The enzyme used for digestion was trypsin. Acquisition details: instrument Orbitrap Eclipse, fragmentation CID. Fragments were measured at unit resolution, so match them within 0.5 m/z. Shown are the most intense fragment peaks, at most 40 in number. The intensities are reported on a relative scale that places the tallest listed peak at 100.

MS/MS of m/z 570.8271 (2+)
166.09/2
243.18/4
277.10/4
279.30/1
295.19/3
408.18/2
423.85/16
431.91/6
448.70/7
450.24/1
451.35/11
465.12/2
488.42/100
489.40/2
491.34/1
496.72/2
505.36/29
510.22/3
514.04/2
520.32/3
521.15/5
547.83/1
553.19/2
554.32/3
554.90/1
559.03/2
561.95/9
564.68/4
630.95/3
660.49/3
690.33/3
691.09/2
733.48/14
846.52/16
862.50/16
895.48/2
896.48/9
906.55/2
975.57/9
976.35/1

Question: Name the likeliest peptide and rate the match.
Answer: [+304.2071]-DTVLLEF
Confidence: 95%
Alternative assignments: none in contention

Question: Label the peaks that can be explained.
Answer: y(1) at 166.09; y(2)-H2O at 277.10; y(2) at 295.19; y(3) at 408.18; parent-H2O^2+ at 561.95; b(4) at 733.48; b(5) at 846.52; b(6) at 975.57

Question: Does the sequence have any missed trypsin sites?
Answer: Zero missed sites.

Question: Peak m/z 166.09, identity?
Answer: Identity of m/z 166.09: y(1) - the last residue (F), charge 1+.